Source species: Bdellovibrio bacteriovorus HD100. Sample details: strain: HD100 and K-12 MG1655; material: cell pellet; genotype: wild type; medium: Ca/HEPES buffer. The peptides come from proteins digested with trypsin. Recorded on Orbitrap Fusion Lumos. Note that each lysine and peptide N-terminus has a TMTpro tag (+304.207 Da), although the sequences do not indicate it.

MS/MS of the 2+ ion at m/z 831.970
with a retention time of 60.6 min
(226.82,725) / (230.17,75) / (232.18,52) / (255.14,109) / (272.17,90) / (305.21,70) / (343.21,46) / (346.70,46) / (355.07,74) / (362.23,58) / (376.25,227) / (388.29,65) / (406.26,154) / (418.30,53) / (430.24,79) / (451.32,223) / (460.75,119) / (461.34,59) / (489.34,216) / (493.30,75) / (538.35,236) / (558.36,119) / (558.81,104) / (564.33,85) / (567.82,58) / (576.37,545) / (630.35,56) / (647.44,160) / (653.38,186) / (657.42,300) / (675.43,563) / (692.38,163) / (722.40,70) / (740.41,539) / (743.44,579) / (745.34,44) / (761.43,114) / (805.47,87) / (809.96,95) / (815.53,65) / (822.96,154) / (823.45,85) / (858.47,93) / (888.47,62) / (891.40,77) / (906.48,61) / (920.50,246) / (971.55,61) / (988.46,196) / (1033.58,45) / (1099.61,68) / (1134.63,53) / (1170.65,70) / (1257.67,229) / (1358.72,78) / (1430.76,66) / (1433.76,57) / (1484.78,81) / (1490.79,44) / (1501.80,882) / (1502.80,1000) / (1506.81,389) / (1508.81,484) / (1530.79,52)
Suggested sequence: TSAQLDLTVSAPR
Reliability: 99%
Alternative assignments: none close
Mods: only the fixed ones
Monoisotopic mass: 1661.9273 Da
Bonds covered: 11 of 12
Organism: Bdellovibrio bacteriovorus
Matched peaks:
(226.82,725) ? / (230.17,75) ? / (232.18,52) ? / (255.14,109) y2-NH3 / (272.17,90) y2 / (305.21,70) intact tag / (343.21,46) y3 / (346.70,46) ? / (355.07,74) ? / (362.23,58) ? / (376.25,227) ? / (388.29,65) ? / (406.26,154) b1 / (418.30,53) ? / (430.24,79) y4 / (451.32,223) ? / (460.75,119) ? / (461.34,59) ? / (489.34,216) ? / (493.30,75) b2 / (538.35,236) ? / (558.36,119) ? / (558.81,104) ? / (564.33,85) b3 / (567.82,58) ? / (576.37,545) ? / (630.35,56) y6 / (647.44,160) ? / (653.38,186) ? / (657.42,300) ? / (675.43,563) ? / (692.38,163) b4 / (722.40,70) ? / (740.41,539) ? / (743.44,579) y7 / (745.34,44) ? / (761.43,114) ? / (805.47,87) b5 / (809.96,95) ? / (815.53,65) ? / (822.96,154) precursor-H2O^2 / (823.45,85) precursor-NH3^2 / (858.47,93) y8 / (888.47,62) ? / (891.40,77) ? / (906.48,61) ? / (920.50,246) b6 / (971.55,61) y9 / (988.46,196) ? / (1033.58,45) b7 / (1099.61,68) y10 / (1134.63,53) b8 / (1170.65,70) y11 / (1257.67,229) y12 / (1358.72,78) ? / (1430.76,66) ? / (1433.76,57) ? / (1484.78,81) ? / (1490.79,44) ? / (1501.80,882) ? / (1502.80,1000) ? / (1506.81,389) ? / (1508.81,484) ? / (1530.79,52) ?